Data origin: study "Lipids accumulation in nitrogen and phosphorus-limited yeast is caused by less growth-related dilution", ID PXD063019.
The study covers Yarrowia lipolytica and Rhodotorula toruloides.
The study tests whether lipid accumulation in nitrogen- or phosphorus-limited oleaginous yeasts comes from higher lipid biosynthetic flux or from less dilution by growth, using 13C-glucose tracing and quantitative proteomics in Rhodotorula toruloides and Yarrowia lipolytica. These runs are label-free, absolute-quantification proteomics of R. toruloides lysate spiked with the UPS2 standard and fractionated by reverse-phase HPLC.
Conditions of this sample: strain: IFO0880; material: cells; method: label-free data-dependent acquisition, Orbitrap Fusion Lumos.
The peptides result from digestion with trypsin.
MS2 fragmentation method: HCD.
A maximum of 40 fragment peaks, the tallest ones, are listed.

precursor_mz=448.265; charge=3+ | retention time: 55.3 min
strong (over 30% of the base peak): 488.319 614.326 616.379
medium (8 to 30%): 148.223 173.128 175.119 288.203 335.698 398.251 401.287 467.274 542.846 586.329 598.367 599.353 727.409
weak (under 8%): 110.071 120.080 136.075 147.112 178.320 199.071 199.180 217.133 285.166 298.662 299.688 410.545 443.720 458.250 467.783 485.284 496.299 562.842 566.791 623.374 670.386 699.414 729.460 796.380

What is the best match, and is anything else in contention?
RQLSELQSLIR
P(correct): 99%
Other contenders: n/a

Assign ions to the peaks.
b5+ at 614.33, y4+ at 488.32, y5+ at 616.38, b6+ at 727.41, y5-NH3+ at 599.35, b3+ at 398.25, a5+ at 586.33, y1+ at 175.12, y3+ at 401.29, y2+ at 288.20, y5-H2O+ at 598.37, b4-H2O+ at 467.27, b4+ at 485.28, y6+ at 729.46, y5-H2O++ at 299.69, a6+ at 699.41, b5-H2O++ at 298.66, b2+ at 285.17

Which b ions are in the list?
b2, b3, b4, b5 and b6.